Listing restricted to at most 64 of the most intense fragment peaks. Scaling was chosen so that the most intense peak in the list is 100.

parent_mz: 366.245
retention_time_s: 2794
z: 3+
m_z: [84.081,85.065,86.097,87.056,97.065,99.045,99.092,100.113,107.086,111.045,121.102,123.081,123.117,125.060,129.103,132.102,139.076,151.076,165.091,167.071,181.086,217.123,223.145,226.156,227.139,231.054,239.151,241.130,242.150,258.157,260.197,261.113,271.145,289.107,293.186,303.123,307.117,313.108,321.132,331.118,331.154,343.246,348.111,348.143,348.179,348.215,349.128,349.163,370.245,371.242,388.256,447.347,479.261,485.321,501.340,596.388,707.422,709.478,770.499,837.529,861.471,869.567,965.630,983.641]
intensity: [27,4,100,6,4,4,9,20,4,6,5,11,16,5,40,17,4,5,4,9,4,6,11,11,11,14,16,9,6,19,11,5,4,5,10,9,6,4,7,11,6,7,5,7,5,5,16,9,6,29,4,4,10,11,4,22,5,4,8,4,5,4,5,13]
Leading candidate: TRIPKIQKL
Assignment confidence: near certain, 99%
Alternatives: none
Modified residues: none
Chemical formula: C50H93N15O12
Backbone bonds with an ion: 6 of 8
Observed mass: 1095.713 Da
Fragment ions:
84.081,immonium K-NH3
86.097,immonium L/I
132.102,y1
241.130,b2-NH3
258.157,b2
260.197,y2
343.246,a3
370.245,y3-H2O
371.242,b3
388.256,y3
501.340,y4
596.388,b5
709.478,b6
837.529,b7
965.630,b8

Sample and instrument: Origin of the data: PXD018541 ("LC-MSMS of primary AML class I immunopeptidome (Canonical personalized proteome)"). Source species: Homo sapiens. Recorded for this sample: material: leukemic blasts; clinical group: acute myeloid leukemia; extract: MHC class I peptides. Digestion protocol: none (no protease). Acquisition instrument: Q Exactive HF.